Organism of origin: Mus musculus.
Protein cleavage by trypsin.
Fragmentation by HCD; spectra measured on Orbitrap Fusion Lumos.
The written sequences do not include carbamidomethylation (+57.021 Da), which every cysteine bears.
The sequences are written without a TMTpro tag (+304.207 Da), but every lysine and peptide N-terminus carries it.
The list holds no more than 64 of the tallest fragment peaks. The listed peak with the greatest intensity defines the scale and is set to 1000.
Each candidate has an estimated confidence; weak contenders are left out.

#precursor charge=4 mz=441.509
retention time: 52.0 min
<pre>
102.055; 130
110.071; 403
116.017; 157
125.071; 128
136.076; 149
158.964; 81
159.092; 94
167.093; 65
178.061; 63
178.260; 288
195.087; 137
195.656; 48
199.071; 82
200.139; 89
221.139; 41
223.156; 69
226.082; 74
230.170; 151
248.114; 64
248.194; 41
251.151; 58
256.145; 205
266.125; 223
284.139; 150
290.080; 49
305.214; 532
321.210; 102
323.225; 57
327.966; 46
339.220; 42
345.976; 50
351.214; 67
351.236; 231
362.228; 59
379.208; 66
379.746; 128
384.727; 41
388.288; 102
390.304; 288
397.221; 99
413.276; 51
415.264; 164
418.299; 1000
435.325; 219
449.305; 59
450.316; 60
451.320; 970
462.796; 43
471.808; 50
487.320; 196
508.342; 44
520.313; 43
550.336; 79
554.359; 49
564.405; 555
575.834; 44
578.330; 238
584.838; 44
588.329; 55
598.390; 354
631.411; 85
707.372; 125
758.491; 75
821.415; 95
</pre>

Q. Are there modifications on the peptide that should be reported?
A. None to report.

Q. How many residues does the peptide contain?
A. Residues: 10.

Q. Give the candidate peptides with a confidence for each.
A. LCENIAGHLK
Certainty: almost certain

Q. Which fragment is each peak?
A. b1 = 418.299 | y1 = 451.320 | y2 = 564.405 | tag ion = 305.214 | H immonium = 110.071 | a1 = 390.304 | b2 = 578.330 | y3²⁺ = 351.236 | internal AGH = 266.125 | y5²⁺ = 415.264 | internal GH = 195.087 | E immonium = 102.055 | y4²⁺ = 379.746 | b3 = 707.372 | b4 = 821.415 | a2 = 550.336 | y4 = 758.491 | internal HL-CO = 223.156 | internal IAGH = 379.208 | internal GH-CO = 167.093 | internal HL = 251.151 | y6²⁺ = 471.808 | internal CE = 290.080 | y8-NH3²⁺ = 584.838 | y7-NH3²⁺ = 520.313

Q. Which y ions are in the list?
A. y1, y2, y3, y4, y5 and y6.

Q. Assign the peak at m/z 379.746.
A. The ion observed at m/z 379.746 is y4²⁺. It represents the last 4 residues (GHLK), charge 2+.

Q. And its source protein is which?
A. Catalase (Cat, P24270), residues 459 to 468; the same sequence is also encoded elsewhere (other genes: 1).